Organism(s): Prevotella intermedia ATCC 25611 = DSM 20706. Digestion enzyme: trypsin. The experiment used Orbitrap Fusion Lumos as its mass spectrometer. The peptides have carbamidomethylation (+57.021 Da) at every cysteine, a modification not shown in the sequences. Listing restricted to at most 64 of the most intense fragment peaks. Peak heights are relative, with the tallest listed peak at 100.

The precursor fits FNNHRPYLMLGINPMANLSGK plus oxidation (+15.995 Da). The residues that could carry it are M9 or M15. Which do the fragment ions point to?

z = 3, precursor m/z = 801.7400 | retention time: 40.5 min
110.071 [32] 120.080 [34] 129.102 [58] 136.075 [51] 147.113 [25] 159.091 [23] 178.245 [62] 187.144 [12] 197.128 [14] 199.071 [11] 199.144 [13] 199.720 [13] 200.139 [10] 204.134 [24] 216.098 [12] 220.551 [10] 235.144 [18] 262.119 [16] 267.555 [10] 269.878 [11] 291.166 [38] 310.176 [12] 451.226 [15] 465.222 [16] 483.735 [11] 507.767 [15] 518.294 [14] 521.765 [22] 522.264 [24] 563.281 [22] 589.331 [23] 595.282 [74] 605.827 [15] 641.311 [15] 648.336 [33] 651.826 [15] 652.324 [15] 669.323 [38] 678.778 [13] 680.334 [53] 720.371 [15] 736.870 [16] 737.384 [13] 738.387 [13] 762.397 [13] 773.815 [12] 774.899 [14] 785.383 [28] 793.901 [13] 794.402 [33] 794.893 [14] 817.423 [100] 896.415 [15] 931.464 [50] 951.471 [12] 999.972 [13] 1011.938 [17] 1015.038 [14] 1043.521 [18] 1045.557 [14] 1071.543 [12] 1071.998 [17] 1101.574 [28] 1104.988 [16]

The site is M9, and the peptide is written FNNHRPYLM[Oxidation]LGINPMANLSGK. Supporting ion data: b9(2+) at 595.282, b11(2+) at 680.334 and y8 at 817.423. Fit: M9, not M15.

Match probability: 0.99
Matched peaks: 147.113 y1 +K; 204.134 y2 +G; 291.166 y3 +S; 518.294 y5 +NL; 589.331 y6 +A; 720.371 y7 +M; 817.423 y8 +P; 931.464 y9 +N; 1101.574 y11 +GI; 1071.543 y19(2+); 262.119 b2 +FN; 669.323 b5 +NHR; 465.222 b7(2+) +PY; 521.765 b8(2+) +L; 595.282 b9(2+) +M[Oxidation]; 651.826 b10(2+) +L; 680.334 b11(2+) +G; 736.870 b12(2+) +I; 793.901 b13(2+) +N; 129.102 y1-H2O; 785.383 b13-NH3(2+); 110.071 immonium H; 120.080 immonium F; 136.075 immonium Y; 522.264 b8(2+)+i; 652.324 b10(2+)+i